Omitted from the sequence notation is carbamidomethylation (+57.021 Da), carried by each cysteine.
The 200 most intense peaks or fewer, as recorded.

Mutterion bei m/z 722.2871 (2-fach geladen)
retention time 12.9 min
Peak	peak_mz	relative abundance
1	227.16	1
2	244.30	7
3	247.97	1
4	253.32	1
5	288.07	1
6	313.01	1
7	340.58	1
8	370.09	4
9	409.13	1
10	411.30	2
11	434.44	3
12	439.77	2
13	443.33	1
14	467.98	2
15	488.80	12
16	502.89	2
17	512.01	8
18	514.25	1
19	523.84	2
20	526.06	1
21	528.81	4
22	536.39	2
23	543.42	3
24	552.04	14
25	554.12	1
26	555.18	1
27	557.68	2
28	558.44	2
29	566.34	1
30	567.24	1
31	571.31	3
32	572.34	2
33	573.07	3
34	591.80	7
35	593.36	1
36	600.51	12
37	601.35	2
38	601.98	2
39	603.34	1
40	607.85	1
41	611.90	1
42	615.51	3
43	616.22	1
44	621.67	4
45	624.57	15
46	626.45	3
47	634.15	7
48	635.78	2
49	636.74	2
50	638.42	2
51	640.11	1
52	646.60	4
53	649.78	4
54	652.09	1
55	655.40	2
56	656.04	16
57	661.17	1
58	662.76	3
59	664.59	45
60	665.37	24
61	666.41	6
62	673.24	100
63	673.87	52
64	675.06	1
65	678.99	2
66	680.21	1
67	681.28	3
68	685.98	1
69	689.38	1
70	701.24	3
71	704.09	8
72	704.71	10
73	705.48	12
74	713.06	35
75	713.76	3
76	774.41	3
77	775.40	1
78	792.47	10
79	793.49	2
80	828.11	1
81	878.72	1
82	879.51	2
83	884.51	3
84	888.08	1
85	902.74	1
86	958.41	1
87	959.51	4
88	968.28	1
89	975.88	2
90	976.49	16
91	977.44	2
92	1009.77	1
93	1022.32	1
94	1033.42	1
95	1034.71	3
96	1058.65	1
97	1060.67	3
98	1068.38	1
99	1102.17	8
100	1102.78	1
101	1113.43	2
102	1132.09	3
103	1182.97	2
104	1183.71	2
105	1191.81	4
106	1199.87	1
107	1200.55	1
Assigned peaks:
b4-H3PO4 370.09
y8²⁺ 488.80
b10-H3PO4²⁺ or y10-H3PO4²⁺ 552.04
b11-H3PO4²⁺ 600.51
b6-H2O 634.15
prec-H3PO4²⁺ 673.24
prec-H2O²⁺ 713.06
y6-H2O 774.41
y6 792.47
y6 iso1 793.49
y8-NH3 959.51
y8 976.49
y8 iso1 977.44
Proposed peptide: NEGS[Phospho]PSPRQS[Phospho]PK [0.90] / NEGS[Phospho]PS[Phospho]PRQSPK [0.05]
Elemental formula: C52H88N18O26P2 | Error: +0.3 ppm | Intensity explained: 38% | Backbone bonds with an ion: 2 of 11 | Protein's organism: Mus musculus

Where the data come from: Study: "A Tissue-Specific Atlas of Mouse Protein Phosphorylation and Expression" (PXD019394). The sample was prepared from Mus musculus. Sample conditions: run type: fraction series; material: testis; extract: phosphopeptides, SCX-IMAC enrichment; fraction: 5. enzyme=trypsin. Measured on LTQ Orbitrap (CID). Expect fragment mass errors of up to 0.5 m/z.